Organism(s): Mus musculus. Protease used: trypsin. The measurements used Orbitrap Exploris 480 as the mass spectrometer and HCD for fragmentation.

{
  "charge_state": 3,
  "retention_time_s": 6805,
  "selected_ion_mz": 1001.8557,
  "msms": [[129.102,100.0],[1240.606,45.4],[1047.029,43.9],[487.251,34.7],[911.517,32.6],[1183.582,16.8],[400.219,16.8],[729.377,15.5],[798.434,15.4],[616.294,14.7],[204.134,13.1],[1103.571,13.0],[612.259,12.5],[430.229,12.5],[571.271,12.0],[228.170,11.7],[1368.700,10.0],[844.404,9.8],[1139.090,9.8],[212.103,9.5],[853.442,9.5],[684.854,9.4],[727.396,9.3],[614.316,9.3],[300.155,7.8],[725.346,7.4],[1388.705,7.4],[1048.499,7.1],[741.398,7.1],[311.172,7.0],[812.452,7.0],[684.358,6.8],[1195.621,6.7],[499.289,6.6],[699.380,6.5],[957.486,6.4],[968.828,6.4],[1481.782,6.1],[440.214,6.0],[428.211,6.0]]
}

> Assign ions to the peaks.
204.13 = y2; 430.23 = y4; 487.25 = y5; 616.29 = y6; 729.38 = y7; 844.40 = y8; 957.49 = y9; 1183.58 = y11; 1240.61 = y12; 1368.70 = y13; 684.85 = y13(2+); 1481.78 = y14; 741.40 = y14(2+); 1047.03 = y20(2+); 1103.57 = y21(2+); 1139.09 = y22(2+); 1195.62 = y23(2+); 1388.71 = y27(2+); 968.83 = y28(3+); 228.17 = b2; 400.22 = b4; 499.29 = b5; 614.32 = b6; 727.40 = b7; 798.43 = b8; 911.52 = b9; 129.10 = y1-H2O; 212.10 = internal PN; 300.16 = internal DLA; 311.17 = internal PNV; 440.21 = internal PNVE; 612.26 = internal PNVEGD

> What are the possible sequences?
VKGDVDLALPNVEGDLKGPEIDIEGPEGK
Certainty: firm